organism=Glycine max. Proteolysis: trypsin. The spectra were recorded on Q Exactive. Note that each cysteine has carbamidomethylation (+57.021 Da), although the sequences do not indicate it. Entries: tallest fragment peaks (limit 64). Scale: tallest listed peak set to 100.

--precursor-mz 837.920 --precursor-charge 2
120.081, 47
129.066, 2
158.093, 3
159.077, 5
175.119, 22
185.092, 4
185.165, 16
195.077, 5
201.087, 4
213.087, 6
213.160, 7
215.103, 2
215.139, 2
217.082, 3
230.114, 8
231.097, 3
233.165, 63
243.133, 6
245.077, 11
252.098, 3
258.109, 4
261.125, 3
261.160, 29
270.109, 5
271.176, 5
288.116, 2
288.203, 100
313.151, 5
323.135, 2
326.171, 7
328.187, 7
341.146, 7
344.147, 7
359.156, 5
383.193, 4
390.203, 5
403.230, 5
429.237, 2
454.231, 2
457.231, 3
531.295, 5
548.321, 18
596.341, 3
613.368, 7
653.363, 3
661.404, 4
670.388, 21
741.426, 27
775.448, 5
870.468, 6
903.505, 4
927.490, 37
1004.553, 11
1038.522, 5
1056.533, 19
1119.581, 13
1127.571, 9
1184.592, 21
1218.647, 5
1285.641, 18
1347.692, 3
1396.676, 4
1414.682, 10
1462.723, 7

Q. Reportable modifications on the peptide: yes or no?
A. Negative.

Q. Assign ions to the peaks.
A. 175.119 (y1), 288.203 (y2), 403.230 (y3), 613.368 (y5), 670.388 (y6), 741.426 (y7), 870.468 (y8), 927.490 (y9), 1056.533 (y10), 1127.571 (y11), 1184.592 (y12), 1285.641 (y13), 1414.682 (y14), 261.160 (b2), 390.203 (b3), 158.093 (y1-NH3), 271.176 (y2-NH3), 596.341 (y5-NH3), 653.363 (y6-NH3), 1038.522 (y10-H2O), 1396.676 (y14-H2O), 233.165 (a2), 129.066 (int(GA)), 159.077 (int(TG)), 201.087 (int(AE)), 213.087 (int(ET-H2O)), 215.139 (int(LE-CO)), 230.114 (int(TGA)), 231.097 (int(ET)), 243.133 (int(LE)), 258.109 (int(GAE)), 326.171 (int(PLD)), 359.156 (int(ETGA)), 383.193 (int(GPLD)), 120.081 (immonium F)

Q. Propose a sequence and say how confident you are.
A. FLETGAEGEAGPLDLR [0.99]
Likely also present: LVDEVDTQNLPYIR, charge 2, m/z 837.94; its peaks: 213.160 (b2), 328.187 (b3), 457.231 (b4), 548.321 (y4), 661.404 (y5), 775.448 (y6), 903.505 (y7), 1004.553 (y8), 1119.581 (y9), 1218.647 (y10), 1347.692 (y11), 1462.723 (y12)